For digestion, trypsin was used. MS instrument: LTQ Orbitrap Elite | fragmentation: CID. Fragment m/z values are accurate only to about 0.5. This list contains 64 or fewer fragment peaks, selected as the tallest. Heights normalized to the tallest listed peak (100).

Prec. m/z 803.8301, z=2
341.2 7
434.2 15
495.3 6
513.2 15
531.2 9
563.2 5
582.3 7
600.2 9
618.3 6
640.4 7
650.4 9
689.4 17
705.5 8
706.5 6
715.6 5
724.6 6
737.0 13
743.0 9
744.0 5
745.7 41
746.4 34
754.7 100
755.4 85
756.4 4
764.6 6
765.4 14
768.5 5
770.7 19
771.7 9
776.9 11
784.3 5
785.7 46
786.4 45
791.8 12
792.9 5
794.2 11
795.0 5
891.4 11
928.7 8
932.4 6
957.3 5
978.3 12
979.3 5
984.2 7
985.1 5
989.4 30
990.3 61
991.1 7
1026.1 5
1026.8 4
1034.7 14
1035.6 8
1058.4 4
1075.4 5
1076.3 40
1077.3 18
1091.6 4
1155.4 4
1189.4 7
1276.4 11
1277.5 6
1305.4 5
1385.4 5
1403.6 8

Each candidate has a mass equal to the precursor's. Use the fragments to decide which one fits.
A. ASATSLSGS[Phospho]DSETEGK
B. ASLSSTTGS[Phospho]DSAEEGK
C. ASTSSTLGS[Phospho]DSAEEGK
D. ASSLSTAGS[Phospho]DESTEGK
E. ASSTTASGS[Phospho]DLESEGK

The answer is A, ASATSLSGS[Phospho]DSETEGK. Matched ions (b and y): 17 for A, 4 for B, 5 for C, 11 for D and 5 for E.

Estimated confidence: confident
Fragment ions: y4 at 434.2, y9++ at 495.3, b6-H2O at 513.2, b6 at 531.2, y5 at 563.2, b7-H2O at 600.2, b7 at 618.3, y13-H3PO4++ at 640.4, y6 at 650.4, y13++ at 689.4, precursor-H3PO4++ at 754.7, y7 at 765.4, y15++ at 768.5, y9-H3PO4 at 891.4, y8 at 932.4, b10 at 957.3, y10-H3PO4 at 978.3, y10-H3PO4 iso1 at 979.3, y9 at 989.4, y10-H2O at 1058.4, b12-H3PO4 at 1075.4, y10 at 1076.3, y10 iso1 at 1077.3, y11-H3PO4 at 1091.6, b12-H2O at 1155.4, y11 at 1189.4, y12 at 1276.4, y12 iso1 at 1277.5, b14-H3PO4 at 1305.4, b14-H2O at 1385.4, b14 at 1403.6